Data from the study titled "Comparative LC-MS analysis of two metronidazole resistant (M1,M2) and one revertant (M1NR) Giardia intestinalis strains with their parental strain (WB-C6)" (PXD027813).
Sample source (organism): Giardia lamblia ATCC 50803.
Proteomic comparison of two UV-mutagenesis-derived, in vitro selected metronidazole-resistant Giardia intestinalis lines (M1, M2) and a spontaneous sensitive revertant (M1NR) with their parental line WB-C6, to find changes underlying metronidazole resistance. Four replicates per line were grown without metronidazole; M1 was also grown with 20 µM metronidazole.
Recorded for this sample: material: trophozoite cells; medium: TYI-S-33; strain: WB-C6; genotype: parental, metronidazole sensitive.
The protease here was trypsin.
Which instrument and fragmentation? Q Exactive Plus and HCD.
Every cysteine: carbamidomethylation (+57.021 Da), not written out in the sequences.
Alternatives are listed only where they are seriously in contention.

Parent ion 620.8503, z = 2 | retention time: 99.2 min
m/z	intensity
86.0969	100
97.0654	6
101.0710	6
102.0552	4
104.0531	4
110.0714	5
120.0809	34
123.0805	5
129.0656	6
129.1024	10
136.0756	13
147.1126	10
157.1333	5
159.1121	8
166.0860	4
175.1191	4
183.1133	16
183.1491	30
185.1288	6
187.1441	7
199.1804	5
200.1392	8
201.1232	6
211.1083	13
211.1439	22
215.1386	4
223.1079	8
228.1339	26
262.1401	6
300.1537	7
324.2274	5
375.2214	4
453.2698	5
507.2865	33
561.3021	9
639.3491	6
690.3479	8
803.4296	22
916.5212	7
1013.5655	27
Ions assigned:
mz,ion
147.1126,y1
262.1401,y2
375.2214,y3
561.3021,y4
690.3479,y5
803.4296,y6
916.5212,y7
1013.5655,y8
507.2865,y8^2
228.1339,b2
129.1024,y1-18
211.1083,b2-17
200.1392,a2
183.1491,internal PL-28
211.1439,internal PL
324.2274,internal PLL
453.2698,internal PLLE
639.3491,internal PLLEW
86.0969,imm(L/I)
102.0552,imm(E)
Candidate: LNPLLEWIDK
Confidence: firm
Formula: C59H93N13O16 | Precursor mass error: -0.2 ppm | Explained intensity: 69% | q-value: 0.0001 | Taxon: Giardia intestinalis | Observed mass: 1239.686 Da | Order not fixed by the main ion series: L1-N2